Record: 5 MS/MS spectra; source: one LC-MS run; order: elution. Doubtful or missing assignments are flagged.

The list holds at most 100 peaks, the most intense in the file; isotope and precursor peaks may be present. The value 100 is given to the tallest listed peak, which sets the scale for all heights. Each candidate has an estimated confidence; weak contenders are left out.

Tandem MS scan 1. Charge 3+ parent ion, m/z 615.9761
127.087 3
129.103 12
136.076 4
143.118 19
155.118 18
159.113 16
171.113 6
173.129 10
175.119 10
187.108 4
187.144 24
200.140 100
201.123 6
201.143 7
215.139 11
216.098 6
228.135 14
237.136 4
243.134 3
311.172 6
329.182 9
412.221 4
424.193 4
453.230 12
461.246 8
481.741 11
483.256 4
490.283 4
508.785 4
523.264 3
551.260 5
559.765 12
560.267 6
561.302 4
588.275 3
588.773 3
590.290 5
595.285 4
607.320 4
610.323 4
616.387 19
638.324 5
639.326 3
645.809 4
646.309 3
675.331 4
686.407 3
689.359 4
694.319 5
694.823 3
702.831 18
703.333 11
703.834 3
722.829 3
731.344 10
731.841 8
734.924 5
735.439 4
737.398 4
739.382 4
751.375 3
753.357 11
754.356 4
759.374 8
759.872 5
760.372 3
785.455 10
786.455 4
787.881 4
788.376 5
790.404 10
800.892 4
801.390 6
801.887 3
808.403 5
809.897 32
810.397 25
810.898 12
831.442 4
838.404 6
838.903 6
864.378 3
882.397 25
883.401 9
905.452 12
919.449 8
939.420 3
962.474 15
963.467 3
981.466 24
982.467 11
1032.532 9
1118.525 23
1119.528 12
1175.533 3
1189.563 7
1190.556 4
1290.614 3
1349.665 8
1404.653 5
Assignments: a2 200.14, y14^2 809.90, y14^2 M+1 810.40, y7 882.40, int IT-CO 187.14, y8 981.47, y9 1118.53, y12^2 702.83, b2 228.14, y14^2 M+2 810.90, y9 M+1 1119.53, y9^2 559.77, y8 M+1 982.47, y12^2 M+1 703.33, y6 753.36, int IT 215.14, y1 175.12, y7 M+1 883.40, b3 329.18, y13^2 759.37, y4 461.25, a2 M+1 201.14, y10 1189.56, y9^2 M+1 560.27, y14-NH3^2 801.39, int NT 216.10, b3-H2O 311.17, y12-NH3^2 694.32, y5 590.29, y13^2 M+1 759.87, y12 1404.65, y10^2 595.29, y14-H2O^2 800.89, int NTAH 424.19, y6 M+1 754.36, y10 M+1 1190.56, int HV 237.14, y11^2 645.81, imm(Y) 136.08, y11 1290.61, y14-NH3^2 M+1 801.89, y12^2 M+2 703.83, y13^2 M+2 760.37, y11^2 M+1 646.31, y12-NH3^2 M+1 694.82
Candidate peptides:
1. [+57.0215]-GITINTAHVEYETANR, likely, 80%

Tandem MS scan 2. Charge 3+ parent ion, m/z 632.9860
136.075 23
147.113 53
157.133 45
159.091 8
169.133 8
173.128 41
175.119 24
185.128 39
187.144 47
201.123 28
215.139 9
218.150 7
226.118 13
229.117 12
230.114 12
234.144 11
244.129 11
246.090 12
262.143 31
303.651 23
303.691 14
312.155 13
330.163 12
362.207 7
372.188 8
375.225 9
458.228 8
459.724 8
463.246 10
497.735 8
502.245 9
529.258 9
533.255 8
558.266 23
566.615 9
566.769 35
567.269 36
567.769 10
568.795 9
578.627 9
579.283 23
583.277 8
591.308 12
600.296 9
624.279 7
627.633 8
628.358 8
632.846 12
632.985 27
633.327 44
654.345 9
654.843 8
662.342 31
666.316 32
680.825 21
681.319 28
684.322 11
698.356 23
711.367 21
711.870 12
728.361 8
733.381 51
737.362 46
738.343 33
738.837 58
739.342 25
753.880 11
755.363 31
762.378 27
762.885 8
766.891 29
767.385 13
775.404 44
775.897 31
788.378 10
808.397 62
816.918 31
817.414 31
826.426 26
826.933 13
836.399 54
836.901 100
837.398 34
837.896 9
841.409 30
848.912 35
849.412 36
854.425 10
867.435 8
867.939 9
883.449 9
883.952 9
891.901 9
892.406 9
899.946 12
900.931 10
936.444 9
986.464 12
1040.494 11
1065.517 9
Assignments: y1 147.11, y8 733.38, y7 662.34, p^3 632.99, y15^2 762.38, y16^2 826.43, y14^2 698.36, y16^2 M+1 826.93, b2 246.09, y6 591.31, y15-NH3^2 753.88, y2 234.14, y11 1040.49, y5 463.25, b15-NH3^2 788.38, b9 1065.52, y17^2 883.45, y17^2 M+1 883.95, b4 502.25, b9^2 533.26, b8^2 497.74, y15^2 M+1 762.89, y4 362.21
Candidate peptides:
1. MNKQELIDAVAAQTGASK, carrying a sodium ion in place of a proton (+21.982 Da) at an undetermined site, very likely, 90%

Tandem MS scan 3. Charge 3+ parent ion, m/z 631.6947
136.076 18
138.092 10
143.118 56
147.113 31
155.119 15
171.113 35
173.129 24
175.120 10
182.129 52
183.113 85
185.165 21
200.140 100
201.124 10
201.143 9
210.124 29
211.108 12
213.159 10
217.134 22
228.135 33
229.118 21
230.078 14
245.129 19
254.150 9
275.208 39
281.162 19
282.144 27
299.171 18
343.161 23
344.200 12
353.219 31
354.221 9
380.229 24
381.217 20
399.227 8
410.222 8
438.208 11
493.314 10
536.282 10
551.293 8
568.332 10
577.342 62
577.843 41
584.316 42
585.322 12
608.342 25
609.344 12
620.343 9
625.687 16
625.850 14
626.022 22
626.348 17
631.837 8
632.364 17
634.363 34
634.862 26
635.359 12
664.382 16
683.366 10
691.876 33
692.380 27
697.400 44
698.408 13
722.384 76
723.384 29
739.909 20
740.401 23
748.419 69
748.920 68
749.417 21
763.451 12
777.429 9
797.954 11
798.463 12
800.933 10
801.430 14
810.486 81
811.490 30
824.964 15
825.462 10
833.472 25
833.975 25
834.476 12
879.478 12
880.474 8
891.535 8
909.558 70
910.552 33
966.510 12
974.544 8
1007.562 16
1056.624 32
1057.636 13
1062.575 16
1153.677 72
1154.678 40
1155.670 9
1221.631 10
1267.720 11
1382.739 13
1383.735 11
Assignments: a2 200.14, y6 810.49, b7-H2O 722.38, y9 1153.68, y7 909.56, y12^2 748.42, y12^2 M+1 748.92, y9^2 577.34, int VA-CO 143.12, y5 697.40, y4 584.32, y9^2 M+1 577.84, y9 M+1 1154.68, y2 275.21, int VA 171.11, y10^2 634.36, y11^2 691.88, b2 228.14, y8 1056.62, y1 147.11, y6 M+1 811.49, b7-H2O M+1 723.38, b2-H2O 210.12, y11^2 M+1 692.38, b3-NH3 282.14, y10^2 M+1 634.86, y14^2 833.47, b6-H2O 608.34, y14^2 M+1 833.98, b4-H2O 380.23, int LDN 343.16, b7 740.40, int PF-CO 217.13, p-NH3^3 626.02, int LD 229.12, y12^2 M+2 749.42, int VL-CO 185.17, b4-NH3 381.22, y12-NH3^2 739.91, b3-H2O 281.16, int PF 245.13, b3 299.17, b6 626.35, p-H2O^3 625.69, y14-NH3^2 824.96, b14-H2O^2 M+1 801.43, y10-NH3^2 625.85, int DN 230.08, y11 1382.74, y5 M+1 698.41, y10^2 M+2 635.36, y14^2 M+2 834.48, b2-NH3 211.11, b6-H2O M+1 609.34, y4 M+1 585.32, int PFV 344.20, b9-H2O 966.51, y13^2 M+1 798.46, y13^2 797.95, y11 M+1 1383.74, y10 1267.72, int H[+57.0215]DK 438.21, b5-H2O 493.31, int LD-CO 201.12, y14-NH3^2 M+1 825.46, int LLH[+57.0215]D 536.28, y9-H2O^2 568.33, y11-NH3^2 683.37, int VL 213.16, b14-H2O^2 800.93, a2 M+1 201.14, int AVLD 399.23, int LH[+57.0215]DK 551.29, y7-H2O 891.54
Candidate peptides:
1. QVAVLDNPFVLLH[+57.0215]DKK, toss-up, 45%
2. QVAVLDNPFVLLHD[+57.0215]KK, long shot, 25%
The doubt is over which residue is modified.

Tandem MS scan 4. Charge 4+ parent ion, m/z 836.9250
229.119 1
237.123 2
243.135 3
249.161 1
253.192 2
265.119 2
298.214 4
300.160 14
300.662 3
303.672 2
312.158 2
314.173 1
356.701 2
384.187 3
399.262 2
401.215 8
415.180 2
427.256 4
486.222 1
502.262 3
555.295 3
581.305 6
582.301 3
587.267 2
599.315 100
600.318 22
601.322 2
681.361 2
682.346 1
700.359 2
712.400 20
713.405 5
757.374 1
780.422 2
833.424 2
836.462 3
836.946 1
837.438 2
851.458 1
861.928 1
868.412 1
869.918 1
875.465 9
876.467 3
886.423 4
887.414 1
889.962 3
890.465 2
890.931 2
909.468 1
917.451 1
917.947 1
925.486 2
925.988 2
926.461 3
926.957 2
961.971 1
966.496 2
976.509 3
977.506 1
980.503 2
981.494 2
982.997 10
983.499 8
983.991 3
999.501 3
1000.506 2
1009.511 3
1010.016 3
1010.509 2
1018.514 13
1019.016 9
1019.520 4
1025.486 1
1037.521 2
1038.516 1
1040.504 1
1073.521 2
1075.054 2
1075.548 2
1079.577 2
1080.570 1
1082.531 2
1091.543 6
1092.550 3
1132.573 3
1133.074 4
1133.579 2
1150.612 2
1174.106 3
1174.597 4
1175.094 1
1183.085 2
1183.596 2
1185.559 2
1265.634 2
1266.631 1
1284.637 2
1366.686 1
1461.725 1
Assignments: nothing assigned
Candidate peptides: unidentified

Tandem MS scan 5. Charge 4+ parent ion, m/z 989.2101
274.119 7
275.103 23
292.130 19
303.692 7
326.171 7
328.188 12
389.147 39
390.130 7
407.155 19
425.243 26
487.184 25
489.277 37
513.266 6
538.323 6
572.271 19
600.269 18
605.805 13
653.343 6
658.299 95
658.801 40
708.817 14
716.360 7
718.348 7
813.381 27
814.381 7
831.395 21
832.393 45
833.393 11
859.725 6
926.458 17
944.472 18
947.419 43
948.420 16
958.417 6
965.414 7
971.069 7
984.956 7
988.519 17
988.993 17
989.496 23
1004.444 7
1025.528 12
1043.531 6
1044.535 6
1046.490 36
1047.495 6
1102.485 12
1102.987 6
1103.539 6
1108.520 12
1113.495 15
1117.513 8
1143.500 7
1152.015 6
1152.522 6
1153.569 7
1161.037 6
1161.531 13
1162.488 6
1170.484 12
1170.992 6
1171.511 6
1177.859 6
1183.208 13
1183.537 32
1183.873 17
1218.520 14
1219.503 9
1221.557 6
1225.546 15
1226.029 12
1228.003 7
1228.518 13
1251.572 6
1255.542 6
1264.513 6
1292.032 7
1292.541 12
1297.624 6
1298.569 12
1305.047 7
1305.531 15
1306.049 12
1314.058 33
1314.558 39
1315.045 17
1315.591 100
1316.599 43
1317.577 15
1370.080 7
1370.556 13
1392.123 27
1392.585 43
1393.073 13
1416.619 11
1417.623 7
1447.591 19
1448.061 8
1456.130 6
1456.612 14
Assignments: nothing assigned
Candidate peptides: unidentified

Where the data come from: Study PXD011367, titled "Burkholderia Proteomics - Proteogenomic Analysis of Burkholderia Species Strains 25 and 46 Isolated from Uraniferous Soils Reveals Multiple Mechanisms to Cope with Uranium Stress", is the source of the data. Taxon: Burkholderia sp. H5.7(2011). Experimental condition: strain: SRS-46; genome: SAMN08567954; material: cells; treatment: untreated (no uranium); dose: 0 µM uranium; time: 1 day; medium: 4 M medium with 0.04% yeast extract. Digested with trypsin. Acquisition instrument: Q Exactive.